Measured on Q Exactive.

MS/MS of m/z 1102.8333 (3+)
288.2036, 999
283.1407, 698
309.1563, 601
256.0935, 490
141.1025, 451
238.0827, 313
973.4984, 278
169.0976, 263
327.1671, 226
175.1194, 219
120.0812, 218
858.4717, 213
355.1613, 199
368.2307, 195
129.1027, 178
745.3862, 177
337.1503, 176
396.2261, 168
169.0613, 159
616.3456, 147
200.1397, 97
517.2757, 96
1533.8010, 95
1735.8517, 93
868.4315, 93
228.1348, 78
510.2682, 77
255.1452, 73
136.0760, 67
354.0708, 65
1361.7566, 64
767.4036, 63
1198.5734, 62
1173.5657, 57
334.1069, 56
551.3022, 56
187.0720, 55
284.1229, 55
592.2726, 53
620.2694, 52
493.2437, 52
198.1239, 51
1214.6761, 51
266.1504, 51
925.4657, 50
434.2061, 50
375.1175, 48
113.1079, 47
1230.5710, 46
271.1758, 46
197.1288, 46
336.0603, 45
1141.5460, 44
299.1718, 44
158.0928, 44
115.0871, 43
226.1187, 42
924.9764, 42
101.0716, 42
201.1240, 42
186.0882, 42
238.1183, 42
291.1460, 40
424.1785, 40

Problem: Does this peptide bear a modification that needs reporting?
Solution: Yes; phosphorylation on S3 and oxidation on M12.

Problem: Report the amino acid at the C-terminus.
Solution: Residue: arginine (R).

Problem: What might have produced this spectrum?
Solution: EGS[Phospho]VPANINGEM[Oxidation]YISDGDFIKDIEVNDLR (confidence 0.99)

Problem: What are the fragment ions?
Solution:
ion	m/z
y1	175.1194
y2	288.2036
y4	517.2757
y5	616.3456
y6	745.3862
y7	858.4717
y8	973.4984
y9²⁺	551.3022
y10	1214.6761
y11	1361.7566
y13	1533.8010
y13²⁺	767.4036
y15	1735.8517
y15²⁺	868.4315
y16²⁺	924.9764
b2	187.0720
b3	354.0708
y1-NH3	158.0928
y2-NH3	271.1758
b2-H2O	169.0613
b3-H3PO4	256.0935
b3-H2O	336.0603
b4-H3PO4	355.1613
int PA-CO	141.1025
int PA	169.0976
int AN	186.0882
int VP	197.1288
int NI-CO	200.1397
int IS	201.1240
int NI	228.1348
int PAN	283.1407
int ANI	299.1718
int GEM[Oxidation]	334.1069
int SDGD	375.1175
int PANI	396.2261
int PANIN	510.2682
immonium F	120.0812
immonium Y	136.0760
y16²⁺ iso1	925.4657

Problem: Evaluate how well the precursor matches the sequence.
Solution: Theory gives m/z 1102.8339; the error is then -0.6 ppm.